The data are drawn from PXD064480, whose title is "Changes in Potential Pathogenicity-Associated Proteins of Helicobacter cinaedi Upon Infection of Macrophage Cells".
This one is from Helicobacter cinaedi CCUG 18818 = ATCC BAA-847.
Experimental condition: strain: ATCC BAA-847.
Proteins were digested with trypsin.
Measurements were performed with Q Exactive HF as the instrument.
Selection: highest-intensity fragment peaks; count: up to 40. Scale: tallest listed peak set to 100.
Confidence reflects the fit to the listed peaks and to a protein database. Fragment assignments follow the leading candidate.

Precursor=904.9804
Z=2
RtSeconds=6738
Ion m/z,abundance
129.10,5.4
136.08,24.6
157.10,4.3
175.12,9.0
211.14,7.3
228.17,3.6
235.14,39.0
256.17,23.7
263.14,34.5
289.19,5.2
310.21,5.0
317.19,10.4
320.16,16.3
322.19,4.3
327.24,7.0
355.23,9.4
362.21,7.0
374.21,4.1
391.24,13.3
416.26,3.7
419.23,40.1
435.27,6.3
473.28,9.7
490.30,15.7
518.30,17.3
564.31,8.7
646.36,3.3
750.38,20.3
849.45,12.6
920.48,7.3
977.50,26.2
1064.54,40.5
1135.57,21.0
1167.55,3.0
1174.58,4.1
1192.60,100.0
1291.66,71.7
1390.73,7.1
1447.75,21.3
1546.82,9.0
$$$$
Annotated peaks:
| m/z | ion |
|---|---|
| 129.10 | VG-CO internal |
| 136.08 | imm Y |
| 157.10 | VG internal |
| 175.12 | y(1)+ |
| 235.14 | a(2)+ |
| 256.17 | VVG internal |
| 263.14 | b(2)+ |
| 322.19 | y(2)+ |
| 355.23 | VVGV internal |
| 362.21 | b(3)+ |
| 391.24 | a(4)+ |
| 419.23 | b(4)+ |
| 435.27 | y(3)+ |
| 490.30 | a(5)+ |
| 518.30 | b(5)+ |
| 564.31 | y(4)+ |
| 750.38 | y(6)+ |
| 849.45 | y(7)+ |
| 920.48 | y(8)+ |
| 977.50 | y(9)+ |
| 1064.54 | y(10)+ |
| 1135.57 | y(11)+ |
| 1174.58 | y(12)-H2O+ |
| 1192.60 | y(12)+ |
| 1291.66 | y(13)+ |
| 1390.73 | y(14)+ |
| 1447.75 | y(15)+ |
| 1546.82 | y(16)+ |
First choice: YVVGVVGASGAVGEEIFR (prob. 0.99)
PTMs: none | Molecular formula: C82H129N21O25 | Precursor error: -0.3 ppm | Explained intensity: 88% | Bond coverage: 15 of 17 | Protein match: Aspartate-semialdehyde dehydrogenase (asd, A0AAI8QGU1) | Measured neutral mass: 1807.946 Da | Order not shown by the fragments: Y1-V2, G13-E14